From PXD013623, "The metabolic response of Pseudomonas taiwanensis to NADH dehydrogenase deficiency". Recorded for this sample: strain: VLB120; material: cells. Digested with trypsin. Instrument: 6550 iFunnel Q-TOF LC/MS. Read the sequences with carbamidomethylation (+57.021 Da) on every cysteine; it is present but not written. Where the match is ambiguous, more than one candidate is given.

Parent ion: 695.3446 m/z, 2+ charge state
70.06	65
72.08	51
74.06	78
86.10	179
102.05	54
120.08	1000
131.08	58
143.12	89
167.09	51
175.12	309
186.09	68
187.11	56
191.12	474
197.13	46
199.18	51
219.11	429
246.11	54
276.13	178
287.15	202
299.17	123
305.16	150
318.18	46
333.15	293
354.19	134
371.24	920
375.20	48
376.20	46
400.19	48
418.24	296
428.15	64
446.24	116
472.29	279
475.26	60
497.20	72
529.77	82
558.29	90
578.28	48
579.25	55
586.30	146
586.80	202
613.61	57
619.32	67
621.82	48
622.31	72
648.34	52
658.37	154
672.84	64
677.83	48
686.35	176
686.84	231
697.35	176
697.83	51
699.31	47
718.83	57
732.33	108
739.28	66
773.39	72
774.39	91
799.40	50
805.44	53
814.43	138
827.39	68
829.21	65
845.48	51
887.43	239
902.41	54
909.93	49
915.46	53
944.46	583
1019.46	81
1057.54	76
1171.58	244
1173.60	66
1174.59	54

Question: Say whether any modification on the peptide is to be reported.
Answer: No, none.

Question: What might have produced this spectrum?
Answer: FAGGLGNDWTPVR
Posterior probability: 99%

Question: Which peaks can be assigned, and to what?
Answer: 70.06 imm P | 72.08 imm V | 74.06 imm T | 86.10 imm L/I | 120.08 imm F | 175.12 y1 | 186.09 int AGG | 191.12 a2 | 197.13 int PV | 219.11 b2 | 276.13 b3 | 299.17 int AGGL | 305.16 a4 | 333.15 b4 | 371.24 y3 | 400.19 int LGND | 418.24 a5 | 446.24 b5 | 472.29 y4 | 586.30 y11++ | 586.80 y11++ isotope | 621.82 y12++ | 658.37 y5 | 686.35 parent-H2O++ | 686.84 parent-NH3++ | 732.33 b8 | 773.39 y6 | 887.43 y7 | 944.46 y8 | 1019.46 b10 | 1057.54 y9 | 1171.58 y11